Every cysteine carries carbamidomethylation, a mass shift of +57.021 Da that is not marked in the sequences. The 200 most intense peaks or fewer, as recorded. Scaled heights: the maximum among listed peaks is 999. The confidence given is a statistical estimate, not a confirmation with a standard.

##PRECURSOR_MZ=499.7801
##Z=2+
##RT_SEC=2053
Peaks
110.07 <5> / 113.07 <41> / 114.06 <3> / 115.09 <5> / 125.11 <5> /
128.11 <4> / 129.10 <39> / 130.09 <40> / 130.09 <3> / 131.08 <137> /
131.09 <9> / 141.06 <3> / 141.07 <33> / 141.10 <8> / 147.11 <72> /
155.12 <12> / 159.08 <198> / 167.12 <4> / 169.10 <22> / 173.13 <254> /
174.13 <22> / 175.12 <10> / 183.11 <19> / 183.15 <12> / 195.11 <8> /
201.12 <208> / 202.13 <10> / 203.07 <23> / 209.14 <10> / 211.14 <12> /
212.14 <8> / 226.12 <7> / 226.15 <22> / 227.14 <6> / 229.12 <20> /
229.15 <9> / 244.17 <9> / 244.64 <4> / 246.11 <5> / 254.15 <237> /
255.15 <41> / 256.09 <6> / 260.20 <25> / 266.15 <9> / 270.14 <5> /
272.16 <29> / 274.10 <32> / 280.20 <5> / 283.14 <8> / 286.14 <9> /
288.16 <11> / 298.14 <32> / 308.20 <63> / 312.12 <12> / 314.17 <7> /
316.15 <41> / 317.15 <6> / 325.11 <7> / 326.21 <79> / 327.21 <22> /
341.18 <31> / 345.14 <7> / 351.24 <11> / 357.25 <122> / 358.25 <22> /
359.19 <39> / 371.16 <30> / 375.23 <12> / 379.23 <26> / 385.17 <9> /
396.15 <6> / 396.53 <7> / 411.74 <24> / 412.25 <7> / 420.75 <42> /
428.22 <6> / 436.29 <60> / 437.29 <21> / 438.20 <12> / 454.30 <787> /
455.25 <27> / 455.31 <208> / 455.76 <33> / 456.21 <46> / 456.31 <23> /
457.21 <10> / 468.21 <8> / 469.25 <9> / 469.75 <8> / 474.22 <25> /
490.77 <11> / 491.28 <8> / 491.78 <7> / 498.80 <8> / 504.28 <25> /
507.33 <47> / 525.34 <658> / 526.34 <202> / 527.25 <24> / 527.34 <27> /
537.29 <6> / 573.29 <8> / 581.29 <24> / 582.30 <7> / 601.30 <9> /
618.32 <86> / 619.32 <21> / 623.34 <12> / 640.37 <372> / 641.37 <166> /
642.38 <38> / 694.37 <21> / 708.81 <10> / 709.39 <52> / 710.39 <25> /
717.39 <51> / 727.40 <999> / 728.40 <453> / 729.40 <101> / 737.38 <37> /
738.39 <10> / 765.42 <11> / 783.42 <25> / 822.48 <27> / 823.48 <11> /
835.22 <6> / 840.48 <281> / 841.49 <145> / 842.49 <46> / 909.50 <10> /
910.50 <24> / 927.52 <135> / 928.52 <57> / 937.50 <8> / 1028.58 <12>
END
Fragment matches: y1 at 147.11, y2 at 260.20, y3 at 357.25, y4 at 454.30, y5 at 525.34, y6 at 640.37, y7 at 727.40, y8 at 840.48, y8 2+ at 420.75, y9 at 927.52, b2 at 159.08, b3 at 272.16, b4 at 359.19, b5 at 474.22, y1-H2O at 129.10, y1-NH3 at 130.09, y4-H2O at 436.29, y6-NH3 at 623.34, y7-H2O at 709.39, y8-H2O at 822.48, y8-H2O 2+ at 411.74, y9-H2O at 909.50, y9-H2O 2+ at 455.25, b2-H2O at 141.07, b3-H2O at 254.15, b4-H2O at 341.18, b5-H2O at 456.21, b6-H2O at 527.25, a2 at 131.08, a3 at 244.17, prec-H2O 2+ at 490.77, internal AP-CO at 141.10, internal PP-CO at 167.12, internal AP at 169.10, internal SL-CO at 173.13, internal SL-H2O at 183.11, internal PL-CO at 183.15, internal PP at 195.11, internal SL at 201.12, internal SD at 203.07, internal PL at 211.14, internal SDA-H2O at 256.09, internal APP at 266.15, internal SLS-H2O at 270.14, internal SDA at 274.10, internal SLS at 288.16, internal LSD-H2O at 298.14, internal PPL at 308.20, internal LSD at 316.15, internal SDAP at 371.16, internal APPL at 379.23, y1-NH3 M+1 at 131.09, internal SL-CO M+1 at 174.13, internal SL M+1 at 202.13, b3-H2O M+1 at 255.15, internal LSD M+1 at 317.15, y3 M+1 at 358.25, y8-H2O 2+ M+1 at 412.25, y4-H2O M+1 at 437.29, y4 M+1 at 455.31, y4 M+2 at 456.31, b5-H2O M+1 at 457.21, prec-H2O 2+ M+1 at 491.28, prec-H2O 2+ M+2 at 491.78, y5 M+1 at 526.34, y5 M+2 at 527.34, y6 M+1 at 641.37, y6 M+2 at 642.38, y7-H2O M+1 at 710.39, y7 M+1 at 728.40, y7 M+2 at 729.40, y8-H2O M+1 at 823.48, y8 M+1 at 841.49, y8 M+2 at 842.49, y9 M+1 at 928.52
Potential peptides:
1) ASLSDAPPLK (prob. 0.99)
Modified residues: none | Molecular formula: C44H75N11O15 | Precursor mass error: +1.2 ppm | From protein: Centrosomal protein 43 (CEP43, O95684) | Observed mass: 997.546 Da

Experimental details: Sample: Homo sapiens. Fragmented by HCD.